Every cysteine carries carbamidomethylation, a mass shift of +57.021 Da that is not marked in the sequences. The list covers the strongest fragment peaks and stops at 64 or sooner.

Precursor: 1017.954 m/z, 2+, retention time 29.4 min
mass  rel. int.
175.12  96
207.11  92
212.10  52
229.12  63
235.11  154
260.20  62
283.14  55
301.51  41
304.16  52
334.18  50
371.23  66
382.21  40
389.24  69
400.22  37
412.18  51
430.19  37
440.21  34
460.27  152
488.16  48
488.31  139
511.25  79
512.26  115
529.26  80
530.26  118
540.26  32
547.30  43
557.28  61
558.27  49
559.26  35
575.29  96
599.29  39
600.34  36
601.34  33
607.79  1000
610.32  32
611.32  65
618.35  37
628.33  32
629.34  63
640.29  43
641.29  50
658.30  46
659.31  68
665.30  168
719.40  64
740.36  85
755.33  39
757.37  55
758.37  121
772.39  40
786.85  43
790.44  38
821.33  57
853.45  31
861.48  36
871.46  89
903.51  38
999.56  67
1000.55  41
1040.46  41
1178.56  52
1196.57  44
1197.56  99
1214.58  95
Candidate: AYVEGADDPNAELDDRER (high, 99%)
Calculated monoisotopic mass: 2033.8926 Da
Matched intensity: 53%
Bond coverage: 10 of 17
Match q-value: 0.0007
Species: Streptomyces peucetius
Identified fragments:
607.79 → y10++
665.30 → y11++
235.11 → b2
460.27 → y3
1197.56 → y10-NH3
175.12 → y1
575.29 → y4
1214.58 → y10
207.11 → a2
229.12 → int(VE)
557.28 → y4-H2O
821.33 → b8
283.14 → int(PNA)
304.16 → y2
212.10 → int(PN)
412.18 → int(PNAE)
334.18 → b3
558.27 → y4-NH3
1196.57 → y10-H2O
786.85 → y14++
640.29 → int(PNAELD)
599.29 → y10-NH3++
559.26 → y9++

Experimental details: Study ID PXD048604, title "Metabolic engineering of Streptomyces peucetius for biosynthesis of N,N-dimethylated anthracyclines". The origin of the sample is Streptomyces peucetius subsp. caesius. Protease for the digest: trypsin. Fragmentation: HCD; instrument: Q Exactive HF.